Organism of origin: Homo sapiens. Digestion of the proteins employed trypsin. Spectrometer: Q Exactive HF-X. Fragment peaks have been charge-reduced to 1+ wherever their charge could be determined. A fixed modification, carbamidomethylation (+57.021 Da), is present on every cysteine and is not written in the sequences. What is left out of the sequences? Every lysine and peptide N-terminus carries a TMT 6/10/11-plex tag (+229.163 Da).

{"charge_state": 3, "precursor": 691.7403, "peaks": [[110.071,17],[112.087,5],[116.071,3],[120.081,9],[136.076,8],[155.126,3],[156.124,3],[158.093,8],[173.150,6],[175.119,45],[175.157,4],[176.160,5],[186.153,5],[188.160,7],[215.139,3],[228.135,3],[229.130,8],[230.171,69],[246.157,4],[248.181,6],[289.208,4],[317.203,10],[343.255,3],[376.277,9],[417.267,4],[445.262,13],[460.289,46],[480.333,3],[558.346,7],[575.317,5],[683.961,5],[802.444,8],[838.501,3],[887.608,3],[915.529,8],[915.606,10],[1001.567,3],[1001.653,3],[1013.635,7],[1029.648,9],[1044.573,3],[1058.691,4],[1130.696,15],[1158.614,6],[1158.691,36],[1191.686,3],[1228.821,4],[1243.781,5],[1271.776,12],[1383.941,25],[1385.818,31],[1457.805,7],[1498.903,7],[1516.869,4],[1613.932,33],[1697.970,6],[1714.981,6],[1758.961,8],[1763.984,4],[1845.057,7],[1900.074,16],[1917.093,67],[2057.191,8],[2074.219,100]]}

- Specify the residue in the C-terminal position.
  The residue is arginine (R).

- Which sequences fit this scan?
  1. SQIKNEINIDTLAR | 99%

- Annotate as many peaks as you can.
  - imm(R-NH3), 112.09
- y1-NH3, 158.09
- y1, 175.12
- internal TL, 215.14
- internal IN, 228.14
- y2-NH3, 229.13
- tag ion, 230.17
- y2, 246.16
- a1, 289.21
- b1, 317.20
- a2, 417.27
- b2, 445.26
- y4, 460.29
- b3, 558.35
- y5, 575.32
- y7, 802.44
- a4, 887.61
- y8, 915.53
- b4, 915.61
- a5, 1001.65
- b5, 1029.65
- y9, 1044.57
- a6, 1130.70
- y10, 1158.61
- b6, 1158.69
- a7, 1243.78
- b7, 1271.78
- b8, 1385.82
- b9, 1498.90
- b10, 1613.93
- b11, 1714.98

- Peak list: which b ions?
  b1, b2, b3, b4, b5, b6, b7, b8, b9, b10 and b11.

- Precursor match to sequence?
  The calculated value is m/z 691.7405, and the resulting error is -0.2 ppm.